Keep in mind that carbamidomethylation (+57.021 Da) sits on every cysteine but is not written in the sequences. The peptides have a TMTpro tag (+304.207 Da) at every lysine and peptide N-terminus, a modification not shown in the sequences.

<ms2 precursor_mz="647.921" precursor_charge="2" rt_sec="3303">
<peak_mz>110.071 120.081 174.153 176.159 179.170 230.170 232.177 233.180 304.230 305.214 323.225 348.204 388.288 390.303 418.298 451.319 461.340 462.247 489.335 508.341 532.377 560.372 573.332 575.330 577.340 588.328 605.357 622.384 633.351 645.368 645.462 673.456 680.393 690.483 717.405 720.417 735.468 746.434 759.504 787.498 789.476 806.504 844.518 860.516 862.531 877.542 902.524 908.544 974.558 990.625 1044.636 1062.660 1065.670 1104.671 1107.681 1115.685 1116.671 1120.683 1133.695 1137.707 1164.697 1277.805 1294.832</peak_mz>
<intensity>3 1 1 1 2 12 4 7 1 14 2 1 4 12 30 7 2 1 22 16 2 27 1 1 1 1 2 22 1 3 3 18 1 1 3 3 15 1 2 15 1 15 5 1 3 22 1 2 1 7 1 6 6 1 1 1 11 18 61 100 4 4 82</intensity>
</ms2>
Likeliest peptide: LAALNGK 0.99
Elemental formula: C46[13C]14H105N11[15N]4O15
Theoretical neutral mass: 1293.8266 Da
Intensity explained: 54%
Cleavages seen: 6 of 6
Organism: Rattus norvegicus
Neutral mass: 1293.827 Da
Interpreted peaks:
mz,ion
451.319,y1
508.341,y2
622.384,y3
735.468,y4
806.504,y5
877.542,y6
418.298,b1
489.335,b2
560.372,b3
673.456,b4
787.498,b5
844.518,b6
605.357,y3-NH3
789.476,y5-NH3
860.516,y6-NH3
390.303,a1
461.340,a2
532.377,a3
645.462,a4
759.504,a5
1294.832,precursor
305.214,whole tag

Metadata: The biological material was derived from Rattus norvegicus. For digestion, trypsin was used. Acquisition instrument: Q Exactive HF.